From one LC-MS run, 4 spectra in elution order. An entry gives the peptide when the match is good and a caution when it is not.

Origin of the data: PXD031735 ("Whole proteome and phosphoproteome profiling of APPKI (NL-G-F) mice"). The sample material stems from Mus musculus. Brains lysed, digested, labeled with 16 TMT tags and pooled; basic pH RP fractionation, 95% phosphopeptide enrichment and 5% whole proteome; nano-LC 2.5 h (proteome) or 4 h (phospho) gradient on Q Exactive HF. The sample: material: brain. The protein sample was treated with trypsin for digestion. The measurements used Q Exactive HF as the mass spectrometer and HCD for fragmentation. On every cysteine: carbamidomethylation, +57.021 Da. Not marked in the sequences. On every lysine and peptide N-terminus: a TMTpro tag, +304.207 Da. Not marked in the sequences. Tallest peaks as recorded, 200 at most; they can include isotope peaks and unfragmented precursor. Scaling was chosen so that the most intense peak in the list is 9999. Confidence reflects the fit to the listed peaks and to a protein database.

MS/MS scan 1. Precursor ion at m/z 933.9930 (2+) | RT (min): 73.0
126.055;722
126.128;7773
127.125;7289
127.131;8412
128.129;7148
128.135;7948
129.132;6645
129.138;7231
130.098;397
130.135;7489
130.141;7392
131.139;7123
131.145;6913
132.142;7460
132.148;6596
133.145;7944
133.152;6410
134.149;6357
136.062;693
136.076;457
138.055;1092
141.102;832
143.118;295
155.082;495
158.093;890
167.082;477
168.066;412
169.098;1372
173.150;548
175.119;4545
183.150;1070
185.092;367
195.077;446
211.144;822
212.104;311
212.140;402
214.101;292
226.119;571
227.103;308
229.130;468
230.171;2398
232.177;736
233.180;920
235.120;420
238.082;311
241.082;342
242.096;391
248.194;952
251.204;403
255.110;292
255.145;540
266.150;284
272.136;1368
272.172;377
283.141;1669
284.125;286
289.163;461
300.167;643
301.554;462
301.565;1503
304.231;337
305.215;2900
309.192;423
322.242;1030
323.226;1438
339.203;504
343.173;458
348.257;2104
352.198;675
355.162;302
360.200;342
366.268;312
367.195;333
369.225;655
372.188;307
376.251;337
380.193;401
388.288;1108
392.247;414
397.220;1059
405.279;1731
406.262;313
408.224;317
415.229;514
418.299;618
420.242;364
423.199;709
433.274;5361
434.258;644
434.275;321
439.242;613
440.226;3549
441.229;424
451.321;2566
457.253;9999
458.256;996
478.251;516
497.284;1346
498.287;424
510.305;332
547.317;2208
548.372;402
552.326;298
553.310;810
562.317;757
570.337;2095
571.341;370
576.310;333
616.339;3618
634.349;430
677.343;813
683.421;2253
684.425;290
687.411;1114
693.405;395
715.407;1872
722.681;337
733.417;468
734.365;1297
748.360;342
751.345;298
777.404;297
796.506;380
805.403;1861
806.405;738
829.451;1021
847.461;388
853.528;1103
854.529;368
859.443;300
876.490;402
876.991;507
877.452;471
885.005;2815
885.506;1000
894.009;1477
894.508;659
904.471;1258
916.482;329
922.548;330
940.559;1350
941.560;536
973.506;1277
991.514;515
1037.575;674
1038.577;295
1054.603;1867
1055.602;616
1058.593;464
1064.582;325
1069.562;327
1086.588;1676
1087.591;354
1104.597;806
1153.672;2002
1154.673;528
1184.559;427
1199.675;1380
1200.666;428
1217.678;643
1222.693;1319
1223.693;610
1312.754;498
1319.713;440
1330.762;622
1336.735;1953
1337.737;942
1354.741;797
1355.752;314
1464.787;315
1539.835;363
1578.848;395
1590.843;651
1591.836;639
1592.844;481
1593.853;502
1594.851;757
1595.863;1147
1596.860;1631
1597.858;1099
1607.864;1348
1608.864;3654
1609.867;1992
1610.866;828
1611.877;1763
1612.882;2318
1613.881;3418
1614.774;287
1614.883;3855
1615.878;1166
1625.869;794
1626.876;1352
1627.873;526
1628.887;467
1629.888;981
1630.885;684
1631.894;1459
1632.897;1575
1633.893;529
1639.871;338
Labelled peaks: 175.119 = y1 +R, 289.163 = y2 +N, 360.200 = y3 +A, 457.253 = y4 +P, 570.337 = y5 +L, 683.421 = y6 +L, 796.506 = y7 +I, 853.528 = y8 +G, 940.559 = y9 +S, 1054.603 = y10 +N, 1153.672 = y11 +V, 433.274 = b1 +Q, 547.317 = b2 +N, 1184.559 = b8, 158.093 = y1-NH3, 272.136 = y2-NH3, 343.173 = y3-NH3, 439.242 = y4-H2O, 440.226 = y4-NH3, 553.310 = y5-NH3, 922.548 = y9-H2O, 1037.575 = y10-NH3, 1222.693 = y12-H3PO4, 1336.735 = y13-H3PO4, 616.339 = b3-H3PO4, 715.407 = b4-H3PO4, 829.451 = b5-H3PO4, 916.482 = b6-H3PO4, 973.506 = b7-H3PO4, 1086.588 = b8-H3PO4, 1199.675 = b9-H3PO4, 1312.754 = b10-H3PO4, 405.279 = a1, 885.005 = precursor-H3PO4++, 141.102 = internal-PA-CO, 169.098 = internal-PA, 183.150 = internal-LP-CO, 211.144 = internal-LP, 283.141 = internal-PAN, 372.188 = internal-NSGI, 305.215 = whole tag, 126.128 = reporter ion, 127.125 = reporter ion, 127.131 = reporter ion, 128.129 = reporter ion, 128.135 = reporter ion, 129.132 = reporter ion, 129.138 = reporter ion, 130.135 = reporter ion, 130.141 = reporter ion, 131.139 = reporter ion, 131.145 = reporter ion, 132.142 = reporter ion, 132.148 = reporter ion, 133.145 = reporter ion, 133.152 = reporter ion, 134.149 = reporter ion, 434.275 = b1 isotope, 441.229 = y4-NH3 isotope, 458.256 = y4 isotope, 571.341 = y5 isotope, 684.425 = y6 isotope, 854.529 = y8 isotope, 885.506 = precursor-H3PO4++ isotope, 941.560 = y9 isotope, 1038.577 = y10-NH3 isotope, 1055.602 = y10 isotope, 1087.591 = b8-H3PO4 isotope, 1154.673 = y11 isotope, 1223.693 = y12-H3PO4 isotope, 1337.737 = y13-H3PO4 isotope
ID: QNS(ph)VNSGILLPANR
Probability correct: 0.99
Could also be: nothing close
Chemical formula: C70[13C]7H133N22[15N]2O27P
Cleavages seen: 13 of 13
Species: Mus musculus
Residues whose order the peaks leave open: none

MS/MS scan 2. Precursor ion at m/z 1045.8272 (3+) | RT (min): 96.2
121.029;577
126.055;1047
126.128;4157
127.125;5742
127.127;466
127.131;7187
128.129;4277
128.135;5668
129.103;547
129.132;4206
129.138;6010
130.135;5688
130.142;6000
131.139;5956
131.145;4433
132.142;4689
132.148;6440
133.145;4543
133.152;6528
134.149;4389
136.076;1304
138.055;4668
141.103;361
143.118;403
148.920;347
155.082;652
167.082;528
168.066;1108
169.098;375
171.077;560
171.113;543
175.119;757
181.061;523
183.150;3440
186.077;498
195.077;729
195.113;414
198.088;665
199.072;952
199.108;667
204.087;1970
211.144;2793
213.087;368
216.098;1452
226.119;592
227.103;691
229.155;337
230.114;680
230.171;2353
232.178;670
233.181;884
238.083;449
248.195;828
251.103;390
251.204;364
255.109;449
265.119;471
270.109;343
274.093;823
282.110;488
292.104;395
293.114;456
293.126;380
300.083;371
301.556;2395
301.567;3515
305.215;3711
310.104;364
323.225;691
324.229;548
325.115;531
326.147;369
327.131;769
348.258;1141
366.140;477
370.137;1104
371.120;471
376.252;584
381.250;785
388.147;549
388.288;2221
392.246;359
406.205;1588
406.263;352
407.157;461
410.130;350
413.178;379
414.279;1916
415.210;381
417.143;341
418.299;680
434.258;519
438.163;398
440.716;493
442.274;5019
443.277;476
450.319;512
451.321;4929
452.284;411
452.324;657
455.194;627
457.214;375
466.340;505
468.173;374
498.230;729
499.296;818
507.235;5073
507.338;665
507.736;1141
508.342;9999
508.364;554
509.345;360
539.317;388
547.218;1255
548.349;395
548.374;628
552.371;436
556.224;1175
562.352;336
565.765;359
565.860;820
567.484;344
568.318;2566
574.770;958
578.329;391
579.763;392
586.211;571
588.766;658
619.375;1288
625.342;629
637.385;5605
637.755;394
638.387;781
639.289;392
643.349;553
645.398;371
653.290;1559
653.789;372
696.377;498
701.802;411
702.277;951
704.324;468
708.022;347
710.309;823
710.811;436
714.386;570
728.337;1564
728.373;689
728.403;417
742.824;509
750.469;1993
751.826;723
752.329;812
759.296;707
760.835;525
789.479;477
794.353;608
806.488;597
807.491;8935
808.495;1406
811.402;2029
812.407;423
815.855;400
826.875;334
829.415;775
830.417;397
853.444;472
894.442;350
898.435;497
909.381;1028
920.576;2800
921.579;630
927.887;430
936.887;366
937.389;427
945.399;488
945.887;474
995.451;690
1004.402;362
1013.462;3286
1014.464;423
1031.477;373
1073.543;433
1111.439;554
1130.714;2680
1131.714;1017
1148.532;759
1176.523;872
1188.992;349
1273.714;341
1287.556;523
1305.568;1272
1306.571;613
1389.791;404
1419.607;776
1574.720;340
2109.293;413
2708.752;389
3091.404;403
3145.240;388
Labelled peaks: 451.321 = y1 +K, 508.342 = y2 +G, 637.385 = y3 +E, 750.469 = y4 +L, 807.491 = y5 +G, 920.576 = y6 +L, 1130.714 = y8 +PL, 565.860 = y8++, 1389.791 = y11 +SGD, 442.274 = b1 +H, 499.296 = b2 +G, 794.353 = b5 +S(ph)GA, 909.381 = b6 +D, 455.194 = b6++, 1111.439 = b8 +SD, 556.224 = b8++, 637.755 = b9++ +Y, 702.277 = b10++ +E, 759.296 = b11++ +N, 945.887 = b15++, 619.375 = y3-H2O, 789.479 = y5-H2O, 568.318 = b3-H3PO4, 625.342 = b4-H3PO4, 696.377 = b5-H3PO4, 811.402 = b6-H3PO4, 406.205 = b6-H3PO4++, 898.435 = b7-H3PO4, 1013.462 = b8-H3PO4, 507.235 = b8-H3PO4++, 547.218 = b8-H2O++, 1176.523 = b9-H3PO4, 588.766 = b9-H3PO4++, 1305.568 = b10-H3PO4, 653.290 = b10-H3PO4++, 1419.607 = b11-H3PO4, 710.309 = b11-H3PO4++, 760.835 = b12-H3PO4++, 414.279 = a1, 143.118 = internal-LG-CO, 171.113 = internal-LG, 183.150 = internal-PL-CO, 198.088 = internal-NT-H2O, 211.144 = internal-PL, 213.087 = internal-DP, 216.098 = internal-NT, 230.114 = internal-TQ, 265.119 = internal-YE-CO, 270.109 = internal-GDP, 293.114 = internal-YE, 324.229 = internal-PLL, 381.250 = internal-PLLG, 388.147 = internal-QSGD, 407.157 = internal-YEN, 136.076 = immonium Y, 305.215 = whole tag, 126.128 = reporter ion, 127.125 = reporter ion, 127.127 = reporter ion, 127.131 = reporter ion, 128.129 = reporter ion, 128.135 = reporter ion, 129.132 = reporter ion, 129.138 = reporter ion, 130.135 = reporter ion, 130.142 = reporter ion, 131.139 = reporter ion, 131.145 = reporter ion, 132.142 = reporter ion, 132.148 = reporter ion, 133.145 = reporter ion, 133.152 = reporter ion, 134.149 = reporter ion, 443.277 = b1 isotope, 452.324 = y1 isotope, 507.736 = b8-H3PO4++ isotope, 509.345 = y2 isotope, 638.387 = y3 isotope, 653.789 = b10-H3PO4++ isotope, 710.811 = b11-H3PO4++ isotope, 808.495 = y5 isotope, 812.407 = b6-H3PO4 isotope, 921.579 = y6 isotope, 1014.464 = b8-H3PO4 isotope, 1131.714 = y8 isotope, 1306.571 = b10-H3PO4 isotope
ID: HGS(ph)GADSDYENTQSGDPLLGLEGK
Probability correct: 0.95
Could also be: HGSGADS(ph)DYENTQSGDPLLGLEGK (confidence 0.05)
Chemical formula: C117[13C]14H206N31[15N]4O51P
Cleavages seen: 17 of 23
Species: Mus musculus
Residues whose order the peaks leave open: S3-A5, S7-D8, T12-Q13, S14-G15, P17-L18

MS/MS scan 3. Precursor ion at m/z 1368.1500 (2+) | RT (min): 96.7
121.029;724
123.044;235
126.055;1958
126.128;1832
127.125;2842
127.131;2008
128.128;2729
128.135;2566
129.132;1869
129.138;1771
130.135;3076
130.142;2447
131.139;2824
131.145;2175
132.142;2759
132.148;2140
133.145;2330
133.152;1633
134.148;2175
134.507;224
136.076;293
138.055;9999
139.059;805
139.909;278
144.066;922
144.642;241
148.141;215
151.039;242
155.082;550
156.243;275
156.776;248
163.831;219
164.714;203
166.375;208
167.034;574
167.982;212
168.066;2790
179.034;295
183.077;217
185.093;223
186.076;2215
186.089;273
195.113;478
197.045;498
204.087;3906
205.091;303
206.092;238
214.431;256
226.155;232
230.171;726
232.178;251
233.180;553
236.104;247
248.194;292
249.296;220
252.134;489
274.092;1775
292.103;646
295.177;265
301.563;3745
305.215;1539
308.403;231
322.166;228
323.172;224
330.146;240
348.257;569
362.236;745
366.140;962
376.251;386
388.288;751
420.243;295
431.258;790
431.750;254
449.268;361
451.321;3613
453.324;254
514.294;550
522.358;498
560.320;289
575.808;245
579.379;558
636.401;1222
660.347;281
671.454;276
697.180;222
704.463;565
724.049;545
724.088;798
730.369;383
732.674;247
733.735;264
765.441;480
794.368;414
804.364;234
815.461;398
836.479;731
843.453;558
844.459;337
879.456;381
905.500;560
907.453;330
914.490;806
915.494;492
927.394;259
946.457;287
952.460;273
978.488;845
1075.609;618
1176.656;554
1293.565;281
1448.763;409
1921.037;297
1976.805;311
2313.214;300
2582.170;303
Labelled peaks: 451.321 = y1 +K, 522.358 = y2 +A, 579.379 = y3 +G, 636.401 = y4 +G, 765.441 = y5 +E, 836.479 = y6 +A, 362.236 = b1 +G, 449.268 = b2 +S, 905.500 = y7-H3PO4, 1075.609 = y9-H3PO4, 1176.656 = y10-H3PO4, 1448.763 = y13-H3PO4, 431.258 = b2-H2O, 794.368 = b5-H3PO4, 907.453 = b6-H3PO4, 978.488 = b7-H3PO4, 186.089 = internal-GGA, 305.215 = whole tag, 126.128 = reporter ion, 127.125 = reporter ion, 127.131 = reporter ion, 128.128 = reporter ion, 128.135 = reporter ion, 129.132 = reporter ion, 129.138 = reporter ion, 130.135 = reporter ion, 130.142 = reporter ion, 131.139 = reporter ion, 131.145 = reporter ion, 132.142 = reporter ion, 132.148 = reporter ion, 133.145 = reporter ion, 133.152 = reporter ion, 134.148 = reporter ion
ID: GSM(ox)ES(ph)LALSNATGLS(ph)AEGGAK
Probability correct: 0.80
Could also be: GS(ph)M(ox)ESLALSNATGLS(ph)AEGGAK (confidence 0.20)
Species: Mus musculus

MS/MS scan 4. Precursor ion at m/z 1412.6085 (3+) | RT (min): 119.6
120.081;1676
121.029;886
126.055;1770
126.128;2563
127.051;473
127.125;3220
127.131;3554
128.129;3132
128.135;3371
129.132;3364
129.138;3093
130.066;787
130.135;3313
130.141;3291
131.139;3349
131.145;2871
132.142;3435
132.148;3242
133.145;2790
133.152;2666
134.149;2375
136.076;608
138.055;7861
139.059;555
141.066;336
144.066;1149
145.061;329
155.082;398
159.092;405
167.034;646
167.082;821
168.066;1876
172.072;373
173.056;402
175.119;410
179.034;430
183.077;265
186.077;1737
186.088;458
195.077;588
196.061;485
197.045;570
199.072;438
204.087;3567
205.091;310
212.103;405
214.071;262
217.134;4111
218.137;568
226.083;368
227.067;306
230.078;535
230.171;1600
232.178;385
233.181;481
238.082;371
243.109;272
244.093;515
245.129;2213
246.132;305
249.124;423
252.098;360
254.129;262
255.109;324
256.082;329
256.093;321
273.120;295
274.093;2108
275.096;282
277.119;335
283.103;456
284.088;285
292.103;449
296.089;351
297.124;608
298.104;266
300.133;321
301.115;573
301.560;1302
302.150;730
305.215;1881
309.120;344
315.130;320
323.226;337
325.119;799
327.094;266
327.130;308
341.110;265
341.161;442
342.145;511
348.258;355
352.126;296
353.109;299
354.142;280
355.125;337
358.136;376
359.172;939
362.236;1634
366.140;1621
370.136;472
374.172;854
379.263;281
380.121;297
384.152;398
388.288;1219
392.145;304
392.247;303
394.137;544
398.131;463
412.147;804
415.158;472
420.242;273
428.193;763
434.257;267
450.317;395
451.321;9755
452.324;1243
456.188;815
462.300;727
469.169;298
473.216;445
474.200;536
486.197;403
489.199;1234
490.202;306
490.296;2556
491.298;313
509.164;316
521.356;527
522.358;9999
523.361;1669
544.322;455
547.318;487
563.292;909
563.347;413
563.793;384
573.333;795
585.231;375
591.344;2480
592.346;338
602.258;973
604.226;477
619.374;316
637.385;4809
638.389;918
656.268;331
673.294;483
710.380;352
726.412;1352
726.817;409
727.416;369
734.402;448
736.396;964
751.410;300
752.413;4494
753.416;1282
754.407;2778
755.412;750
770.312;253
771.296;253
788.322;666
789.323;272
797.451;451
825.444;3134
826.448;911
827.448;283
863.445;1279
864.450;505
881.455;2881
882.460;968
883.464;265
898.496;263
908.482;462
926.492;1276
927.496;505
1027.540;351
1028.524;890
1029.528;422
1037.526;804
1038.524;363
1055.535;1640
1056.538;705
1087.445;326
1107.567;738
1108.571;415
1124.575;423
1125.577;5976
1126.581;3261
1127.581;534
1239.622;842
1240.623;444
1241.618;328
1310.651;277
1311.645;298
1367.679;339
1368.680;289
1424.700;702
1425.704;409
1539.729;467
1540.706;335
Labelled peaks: 451.321 = y1 +K, 522.358 = y2 +A, 637.385 = y3 +D, 752.413 = y4 +D, 881.455 = y5 +E, 1028.524 = y6 +F, 1125.577 = y7 +P, 563.292 = y7++, 1239.622 = y8 +N, 1310.651 = y9 +A, 1367.679 = y10 +G, 1424.700 = y11 +G, 362.236 = b1 +G, 490.296 = b2 +Q, 591.344 = b3 +T, 754.407 = b4 +Y, 825.444 = b5 +A, 926.492 = b6 +T, 1055.535 = b7 +E, 619.374 = y3-H2O, 734.402 = y4-H2O, 863.445 = y5-H2O, 1107.567 = y7-H2O, 573.333 = b3-H2O, 736.396 = b4-H2O, 908.482 = b6-H2O, 1037.526 = b7-H2O, 462.300 = a2, 563.347 = a3, 726.412 = a4, 797.451 = a5, 898.496 = a6, 1027.540 = a7, 127.051 = internal-SG-H2O, 145.061 = internal-SG, 172.072 = internal-GN, 186.088 = internal-AN, 212.103 = internal-NP, 217.134 = internal-PF-CO, 226.083 = internal-NE-H2O, 243.109 = internal-ANG, 244.093 = internal-NE, 245.129 = internal-PF, 249.124 = internal-FE-CO, 277.119 = internal-FE, 283.103 = internal-GNE-H2O, 300.133 = internal-ANGG, 301.115 = internal-GNE, 302.150 = internal-PFG, 315.130 = internal-NEA, 358.136 = internal-GGNE, 359.172 = internal-NPF, 374.172 = internal-PFE, 392.145 = internal-FED, 473.216 = internal-PFGGN, 489.199 = internal-PFED, 602.258 = internal-PFGGNE, 604.226 = internal-PFEDD, 120.081 = immonium F, 136.076 = immonium Y, 159.092 = immonium W, 305.215 = whole tag, 126.128 = reporter ion, 127.125 = reporter ion, 127.131 = reporter ion, 128.129 = reporter ion, 128.135 = reporter ion, 129.132 = reporter ion, 129.138 = reporter ion, 130.135 = reporter ion, 130.141 = reporter ion, 131.139 = reporter ion, 131.145 = reporter ion, 132.142 = reporter ion, 132.148 = reporter ion, 133.145 = reporter ion, 133.152 = reporter ion, 134.149 = reporter ion, 218.137 = internal-PF-CO isotope, 246.132 = internal-PF isotope, 452.324 = y1 isotope, 490.202 = internal-PFED isotope, 491.298 = b2 isotope, 523.361 = y2 isotope, 563.793 = y7++ isotope, 592.346 = b3 isotope, 638.389 = y3 isotope, 727.416 = a4 isotope, 753.416 = y4 isotope, 755.412 = b4 isotope, 826.448 = b5 isotope, 827.448 = b5 2nd isotope, 864.450 = y5-H2O isotope, 882.460 = y5 isotope, 883.464 = y5 2nd isotope, 927.496 = b6 isotope, 1029.528 = y6 isotope, 1038.524 = b7-H2O isotope, 1056.538 = b7 isotope, 1108.571 = y7-H2O isotope, 1126.581 = y7 isotope, 1127.581 = y7 2nd isotope, 1240.623 = y8 isotope, 1241.618 = y8 2nd isotope, 1311.645 = y9 isotope, 1368.680 = y10 isotope, 1425.704 = y11 isotope
ID: GQTYATEWS(ph)DDESGNPFGGNEANGGANPFEDDAK
Probability correct: 0.60
Could also be: GQTYATEWSDDES(ph)GNPFGGNEANGGANPFEDDAK (confidence 0.25)
Species: Mus musculus